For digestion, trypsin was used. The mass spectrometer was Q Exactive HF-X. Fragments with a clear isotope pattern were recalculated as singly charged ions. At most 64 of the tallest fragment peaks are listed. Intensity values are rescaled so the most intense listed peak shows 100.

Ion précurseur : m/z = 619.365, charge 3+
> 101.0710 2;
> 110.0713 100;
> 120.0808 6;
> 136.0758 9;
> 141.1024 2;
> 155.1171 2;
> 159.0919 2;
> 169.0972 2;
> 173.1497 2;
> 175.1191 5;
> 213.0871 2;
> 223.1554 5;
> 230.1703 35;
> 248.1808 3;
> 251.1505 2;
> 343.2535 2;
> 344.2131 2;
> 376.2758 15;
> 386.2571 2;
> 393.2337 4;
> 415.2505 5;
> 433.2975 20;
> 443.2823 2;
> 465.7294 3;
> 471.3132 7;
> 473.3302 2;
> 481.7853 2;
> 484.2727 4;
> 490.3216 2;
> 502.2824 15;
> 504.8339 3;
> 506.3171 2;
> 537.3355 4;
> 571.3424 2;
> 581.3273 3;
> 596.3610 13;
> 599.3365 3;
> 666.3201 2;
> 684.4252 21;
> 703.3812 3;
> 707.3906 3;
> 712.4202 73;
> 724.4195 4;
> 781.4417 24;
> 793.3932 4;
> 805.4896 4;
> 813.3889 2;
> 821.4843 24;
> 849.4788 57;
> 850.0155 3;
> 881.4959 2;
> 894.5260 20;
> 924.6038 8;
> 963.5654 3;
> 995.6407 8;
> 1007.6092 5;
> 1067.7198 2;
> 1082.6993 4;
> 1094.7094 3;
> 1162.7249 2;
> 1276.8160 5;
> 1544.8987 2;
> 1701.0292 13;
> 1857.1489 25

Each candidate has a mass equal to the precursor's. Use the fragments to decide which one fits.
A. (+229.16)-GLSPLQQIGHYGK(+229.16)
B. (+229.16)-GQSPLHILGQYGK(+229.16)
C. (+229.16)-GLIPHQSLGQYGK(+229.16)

B, that is, (+229.16)-GQSPLHILGQYGK(+229.16). How many b and y ions does each candidate match? 3 for A, 13 for B and 7 for C.

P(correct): 0.99
Fragment annotation: 101.07 = imm Q; 110.07 = imm H; 136.08 = imm Y; 223.16 = internal-LH-CO; 230.17 = cleaved tag; 251.15 = internal-LH; 376.28 = y1; 415.25 = b2; 433.30 = y2; 481.79 = b7 2+; 484.27 = b3-H2O; 502.28 = b3; 571.34 = a4; 581.33 = b4-H2O; 596.36 = y3; 599.34 = b4; 684.43 = a5; 707.39 = y4-NH3; 712.42 = b5; 724.42 = y4; 781.44 = y5; 821.48 = a6; 849.48 = b6; 894.53 = y6; 1007.61 = y7